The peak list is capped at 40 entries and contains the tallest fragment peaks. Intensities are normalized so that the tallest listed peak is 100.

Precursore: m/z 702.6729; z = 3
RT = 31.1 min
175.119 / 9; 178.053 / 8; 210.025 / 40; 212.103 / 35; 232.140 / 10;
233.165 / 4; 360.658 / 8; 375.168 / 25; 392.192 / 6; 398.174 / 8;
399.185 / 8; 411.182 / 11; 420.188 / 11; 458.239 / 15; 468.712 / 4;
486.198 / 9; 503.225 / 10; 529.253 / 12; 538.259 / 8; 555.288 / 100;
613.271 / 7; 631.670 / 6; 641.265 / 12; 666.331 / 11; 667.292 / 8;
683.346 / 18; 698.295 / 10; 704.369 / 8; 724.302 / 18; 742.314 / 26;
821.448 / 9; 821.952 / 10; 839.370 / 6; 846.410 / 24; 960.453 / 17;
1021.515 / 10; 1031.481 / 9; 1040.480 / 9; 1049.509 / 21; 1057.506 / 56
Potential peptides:
1. EGPH[+57.0215]YTPPIPNYQPPEGR, probability 30%
2. [+57.0215]-EGPHYTPPIPNYQPPEGR, probability 25%
3. E[+57.0215]GPHYTPPIPNYQPPEGR, probability 10%
4. something unlisted, probability 35%
Measured neutral mass: 2104.997 Da
Fragment matches (first sequence):
175.119 / 9 y1+; 178.053 / 8 none; 210.025 / 40 none; 212.103 / 35 int PN; 232.140 / 10 y2+;
233.165 / 4 none; 360.658 / 8 none; 375.168 / 25 int PNY; 392.192 / 6 none; 398.174 / 8 none;
399.185 / 8 none; 411.182 / 11 b7-H2O++; 420.188 / 11 b7++; 458.239 / 15 y4+; 468.712 / 4 b8++;
486.198 / 9 none; 503.225 / 10 int PNYQ; 529.253 / 12 y9++; 538.259 / 8 y5-NH3+; 555.288 / 100 y5+;
613.271 / 7 a5+; 631.670 / 6 none; 641.265 / 12 b5+; 666.331 / 11 none; 667.292 / 8 none;
683.346 / 18 y6+; 698.295 / 10 none; 704.369 / 8 none; 724.302 / 18 b6-H2O+; 742.314 / 26 b6+;
821.448 / 9 none; 821.952 / 10 none; 839.370 / 6 b7+; 846.410 / 24 y7+; 960.453 / 17 y8+;
1021.515 / 10 a9+; 1031.481 / 9 none; 1040.480 / 9 y9-NH3+; 1049.509 / 21 b9+; 1057.506 / 56 y9+

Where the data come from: Sample source (organism): Homo sapiens. Enzymatic digestion was performed using trypsin. Measured on Q Exactive HF (HCD).